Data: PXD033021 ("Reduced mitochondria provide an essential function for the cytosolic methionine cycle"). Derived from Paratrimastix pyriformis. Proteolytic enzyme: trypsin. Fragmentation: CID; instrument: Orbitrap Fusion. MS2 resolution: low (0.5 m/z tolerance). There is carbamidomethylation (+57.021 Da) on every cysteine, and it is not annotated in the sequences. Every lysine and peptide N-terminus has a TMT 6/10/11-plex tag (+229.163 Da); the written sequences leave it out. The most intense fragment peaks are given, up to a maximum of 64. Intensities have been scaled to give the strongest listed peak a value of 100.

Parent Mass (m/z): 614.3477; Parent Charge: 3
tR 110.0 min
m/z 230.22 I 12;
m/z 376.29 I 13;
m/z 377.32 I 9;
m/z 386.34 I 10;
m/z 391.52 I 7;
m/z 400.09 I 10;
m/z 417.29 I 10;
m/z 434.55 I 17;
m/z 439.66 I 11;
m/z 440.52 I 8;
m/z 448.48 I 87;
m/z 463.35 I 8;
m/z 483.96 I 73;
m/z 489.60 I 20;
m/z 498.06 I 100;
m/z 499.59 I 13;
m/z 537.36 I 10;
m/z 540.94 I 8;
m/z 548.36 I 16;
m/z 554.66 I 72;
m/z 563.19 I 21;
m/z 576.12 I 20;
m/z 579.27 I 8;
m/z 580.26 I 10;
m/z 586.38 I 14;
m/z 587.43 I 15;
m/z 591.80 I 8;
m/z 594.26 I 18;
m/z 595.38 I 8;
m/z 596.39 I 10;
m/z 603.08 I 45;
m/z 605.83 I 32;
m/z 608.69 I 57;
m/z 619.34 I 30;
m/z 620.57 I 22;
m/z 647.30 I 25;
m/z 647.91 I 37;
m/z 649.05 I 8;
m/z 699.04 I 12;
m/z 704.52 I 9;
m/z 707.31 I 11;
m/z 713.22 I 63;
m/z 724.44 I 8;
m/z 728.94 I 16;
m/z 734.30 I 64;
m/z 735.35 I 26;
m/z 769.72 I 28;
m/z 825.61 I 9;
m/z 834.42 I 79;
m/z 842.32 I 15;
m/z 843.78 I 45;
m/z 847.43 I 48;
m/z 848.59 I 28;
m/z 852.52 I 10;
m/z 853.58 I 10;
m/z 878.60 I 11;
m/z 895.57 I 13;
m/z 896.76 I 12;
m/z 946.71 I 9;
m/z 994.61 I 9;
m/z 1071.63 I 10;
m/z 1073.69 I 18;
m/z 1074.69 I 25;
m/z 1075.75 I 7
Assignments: 417.29 = y3 | 548.36 = y4 | 619.34 = y5 | 734.30 = y6 | 847.43 = y7 | 386.34 = b1 | 724.44 = b5 | 391.52 = b6 2+ | 895.57 = b7 | 448.48 = b7 2+ | 994.61 = b8 | 498.06 = b8 2+ | 554.66 = b9 2+ | 647.30 = b11 2+ | 713.22 = b12 2+ | 769.72 = b13 2+ | 834.42 = b14 2+ | 537.36 = b3-NH3 | 603.08 = b10-H2O 2+ | 608.69 = prec-H2O 3+ | 735.35 = y6 13C | 848.59 = y7 13C
Matches: {"RPAGLGNVLDAMIER": "99%"}
Explained intensity: 56% | Cleavages seen: 11 of 14 | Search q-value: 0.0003 | Source protein: E3 ubiquitin-protein ligase (PAPYR_3188, A0ABQ8UN07) | Protein's organism: Paratrimastix pyriformis | Residues the ladder does not order: P2-L5